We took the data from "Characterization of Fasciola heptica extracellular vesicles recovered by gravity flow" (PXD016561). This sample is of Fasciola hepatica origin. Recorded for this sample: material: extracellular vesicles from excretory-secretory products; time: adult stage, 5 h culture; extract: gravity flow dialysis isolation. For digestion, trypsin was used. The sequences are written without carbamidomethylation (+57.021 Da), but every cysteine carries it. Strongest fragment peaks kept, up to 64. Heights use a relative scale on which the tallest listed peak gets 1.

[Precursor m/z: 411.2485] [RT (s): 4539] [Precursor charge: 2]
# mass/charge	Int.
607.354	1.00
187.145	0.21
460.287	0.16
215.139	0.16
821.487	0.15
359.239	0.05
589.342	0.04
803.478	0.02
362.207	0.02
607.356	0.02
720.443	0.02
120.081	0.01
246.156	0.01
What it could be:
* TLFTLAR	confident
Molecular formula: C38H64N10O10
Share of listed intensity explained: 45%
Cleavages seen: 5 of 6
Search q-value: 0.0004
Neutral mass: 820.482 Da
Ion assignments: y2 +AR = 246.156, y3 +L = 359.239, y4 +T = 460.287, y5 +F = 607.356, y6 +L = 720.443, b2 +TL = 215.139, b3 +F = 362.207, y5-18 = 589.342, a2 = 187.145, p = 821.487, imm(F) = 120.081